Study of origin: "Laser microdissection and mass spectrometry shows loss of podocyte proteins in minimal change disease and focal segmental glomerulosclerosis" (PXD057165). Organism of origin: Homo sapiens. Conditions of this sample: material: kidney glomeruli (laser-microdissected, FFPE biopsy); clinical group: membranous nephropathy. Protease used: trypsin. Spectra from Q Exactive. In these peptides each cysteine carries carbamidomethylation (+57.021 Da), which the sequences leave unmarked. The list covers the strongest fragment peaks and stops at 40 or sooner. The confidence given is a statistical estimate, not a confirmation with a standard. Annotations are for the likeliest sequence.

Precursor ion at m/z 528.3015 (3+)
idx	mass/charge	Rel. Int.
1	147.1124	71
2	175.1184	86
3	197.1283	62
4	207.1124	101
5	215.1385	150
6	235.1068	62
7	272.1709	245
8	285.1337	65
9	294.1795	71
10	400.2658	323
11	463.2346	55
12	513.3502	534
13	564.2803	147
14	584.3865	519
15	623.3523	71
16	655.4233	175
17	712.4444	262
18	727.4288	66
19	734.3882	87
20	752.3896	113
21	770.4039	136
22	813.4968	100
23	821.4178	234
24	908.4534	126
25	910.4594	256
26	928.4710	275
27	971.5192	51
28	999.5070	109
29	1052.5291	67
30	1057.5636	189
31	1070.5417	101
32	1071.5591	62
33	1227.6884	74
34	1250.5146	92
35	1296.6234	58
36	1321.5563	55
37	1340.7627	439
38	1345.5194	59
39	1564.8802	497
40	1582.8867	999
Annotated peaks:
- 175.1184: y1
- 215.1385: a2
- 272.1709: y2
- 400.2658: y3
- 513.3502: y4
- 584.3865: y5
- 623.3523: b5-H2O
- 655.4233: y6
- 712.4444: y7
- 727.4288: y13 2+
- 752.3896: b6-H2O
- 770.4039: b6
- 813.4968: y8
- 910.4594: b8-H2O
- 928.4710: b8
- 971.5192: a9
- 999.5070: b9
- 1052.5291: b10-H2O
- 1070.5417: b10
- 1227.6884: y11
- 1340.7627: y12
- 1582.8867: precursor
Sequences that fit: {"ELLREETGAALKPR": "near certain"}
Formula: C68H119N21O22
Precursor mass error: -0.7 ppm
Share of listed intensity explained: 71%
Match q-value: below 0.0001
Order not shown by the fragments: R4-E6